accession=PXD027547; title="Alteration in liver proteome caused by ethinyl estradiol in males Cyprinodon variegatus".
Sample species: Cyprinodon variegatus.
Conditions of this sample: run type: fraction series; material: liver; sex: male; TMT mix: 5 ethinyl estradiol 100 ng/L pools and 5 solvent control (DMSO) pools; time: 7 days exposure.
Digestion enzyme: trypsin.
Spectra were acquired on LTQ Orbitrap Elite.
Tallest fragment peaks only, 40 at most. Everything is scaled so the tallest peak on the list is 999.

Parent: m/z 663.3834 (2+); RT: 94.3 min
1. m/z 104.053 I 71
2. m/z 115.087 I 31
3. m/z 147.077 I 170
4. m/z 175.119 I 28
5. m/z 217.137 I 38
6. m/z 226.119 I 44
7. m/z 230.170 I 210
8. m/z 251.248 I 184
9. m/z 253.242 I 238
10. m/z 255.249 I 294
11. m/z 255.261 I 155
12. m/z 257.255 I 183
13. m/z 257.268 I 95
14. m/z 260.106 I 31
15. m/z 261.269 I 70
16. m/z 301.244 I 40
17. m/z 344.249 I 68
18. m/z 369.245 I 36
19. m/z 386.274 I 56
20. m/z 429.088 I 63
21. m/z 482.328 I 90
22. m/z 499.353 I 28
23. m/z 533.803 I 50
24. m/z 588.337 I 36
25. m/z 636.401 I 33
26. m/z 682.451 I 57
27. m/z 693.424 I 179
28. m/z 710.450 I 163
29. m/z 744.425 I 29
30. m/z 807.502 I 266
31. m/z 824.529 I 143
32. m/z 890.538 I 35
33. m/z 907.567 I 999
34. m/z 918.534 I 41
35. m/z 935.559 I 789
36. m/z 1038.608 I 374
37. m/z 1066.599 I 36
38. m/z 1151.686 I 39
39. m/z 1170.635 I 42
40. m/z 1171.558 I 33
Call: (tmt)-RIPGGPQMLQ
Assignment confidence: 99%
Theoretical neutral mass: 1324.7488 Da; Precursor mass error: +2.6 ppm; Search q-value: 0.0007; Neutral mass: 1324.752 Da; Specificity: one end was not made by the enzyme
Explained peaks:
104.053 → M immonium
147.077 → y1
230.170 → whole tag
386.274 → b1
482.328 → b2-NH3
499.353 → b2
533.803 → b8 2+
636.401 → b4-NH3
682.451 → a5
693.424 → b5-NH3
710.450 → b5
807.502 → b6
907.567 → a7
918.534 → b7-NH3
935.559 → b7
1038.608 → a8
1066.599 → b8